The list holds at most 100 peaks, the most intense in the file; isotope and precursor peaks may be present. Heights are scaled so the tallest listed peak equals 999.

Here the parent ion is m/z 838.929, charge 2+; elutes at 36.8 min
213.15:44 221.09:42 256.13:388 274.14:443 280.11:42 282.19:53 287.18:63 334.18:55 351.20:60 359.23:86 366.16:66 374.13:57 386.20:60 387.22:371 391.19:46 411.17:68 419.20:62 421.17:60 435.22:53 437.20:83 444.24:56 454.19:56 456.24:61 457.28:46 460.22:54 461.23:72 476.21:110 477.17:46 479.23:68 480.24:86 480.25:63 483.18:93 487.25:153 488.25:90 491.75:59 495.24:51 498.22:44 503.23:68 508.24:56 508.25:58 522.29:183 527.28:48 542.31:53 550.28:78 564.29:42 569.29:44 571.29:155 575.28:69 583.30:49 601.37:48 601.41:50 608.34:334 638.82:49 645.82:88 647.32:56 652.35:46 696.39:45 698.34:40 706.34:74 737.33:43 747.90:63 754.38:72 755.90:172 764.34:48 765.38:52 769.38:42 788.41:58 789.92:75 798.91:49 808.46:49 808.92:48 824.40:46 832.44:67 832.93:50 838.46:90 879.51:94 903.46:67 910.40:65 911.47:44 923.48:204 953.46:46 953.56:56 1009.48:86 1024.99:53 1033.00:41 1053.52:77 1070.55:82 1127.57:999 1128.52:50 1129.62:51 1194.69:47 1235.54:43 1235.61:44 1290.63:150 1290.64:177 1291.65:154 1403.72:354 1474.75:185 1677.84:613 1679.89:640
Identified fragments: b(3)-H2O = 256.13, b(3) = 274.14, int LYG = 334.18, a(4) = 359.23, b(4) = 387.22, int GFDT = 421.17, y(4) = 480.24, int YGFD = 483.18, a(5) = 522.29, b(5) = 550.28, y(10) 2+ = 564.29, y(5) = 608.34, y(11) 2+ = 645.82, b(7) = 754.38, y(14) 2+ = 788.41, y(7) = 808.46, y(8) = 923.48, y(9)-NH3 = 1053.52, y(9) = 1070.55, y(10) = 1127.57, y(11) = 1290.63, y(12) = 1403.72, y(13) = 1474.75
Rank 1: TTALYGFDTVKFGEK (0.99)
Intensity explained: 43%
Bond coverage: 10 of 14
Source protein: TonB-dependent receptor (CCNA_00028, A0A0H3C5S7)
Position in protein: 465-479
Organism: Caulobacter vibrioides
Stretches of unproven order: T9-V10, F12-K15

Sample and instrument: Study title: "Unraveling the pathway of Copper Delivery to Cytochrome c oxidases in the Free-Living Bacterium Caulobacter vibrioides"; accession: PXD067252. The material is from Caulobacter vibrioides NA1000. Sample conditions: strain: NA1000; material: whole cells. Proteins were digested with trypsin. The instrument in this experiment was timsTOF Pro.